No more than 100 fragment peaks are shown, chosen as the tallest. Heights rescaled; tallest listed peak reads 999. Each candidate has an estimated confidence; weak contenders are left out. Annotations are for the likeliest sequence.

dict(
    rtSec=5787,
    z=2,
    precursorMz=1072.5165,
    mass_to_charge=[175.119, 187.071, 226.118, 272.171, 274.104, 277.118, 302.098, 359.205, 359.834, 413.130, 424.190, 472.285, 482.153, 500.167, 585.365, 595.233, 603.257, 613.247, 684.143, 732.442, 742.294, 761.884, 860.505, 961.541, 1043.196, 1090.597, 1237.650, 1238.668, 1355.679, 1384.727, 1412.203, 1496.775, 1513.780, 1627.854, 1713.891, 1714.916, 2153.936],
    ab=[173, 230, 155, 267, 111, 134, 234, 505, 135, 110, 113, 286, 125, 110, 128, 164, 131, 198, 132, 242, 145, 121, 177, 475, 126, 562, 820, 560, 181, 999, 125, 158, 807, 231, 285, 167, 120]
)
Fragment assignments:
y1: 175.119
y2: 272.171
y3: 359.205
y4: 472.285
y5: 585.365
y6: 732.442
y7: 860.505
y8: 961.541
y9: 1090.597
y10: 1237.650
y11: 1384.727
y12: 1513.780
y14: 1713.891
b3: 302.098
b4-H2O: 413.130
b5-H2O: 500.167
b6-H2O: 613.247
b7-H2O: 742.294
a3: 274.104
int(GE): 187.071
int(EF): 277.118
int(EFF): 424.190
Likeliest peptide: EDGESLEFFETQFILSPR
Match confidence: 99%
Mods: none; Theoretical neutral mass: 2143.0110 Da; Mass error: +3.5 ppm; Share of listed intensity explained: 73%; Bonds covered: 14 of 17; Species: Homo sapiens; Observed mass: 2143.018 Da

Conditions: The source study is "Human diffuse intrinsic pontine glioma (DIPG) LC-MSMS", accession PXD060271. The sample was taken from Homo sapiens. The sample: material: cells; extract: anti-Flag immunoprecipitation. The proteins were cleaved with trypsin. These are HCD spectra acquired on Q Exactive HF.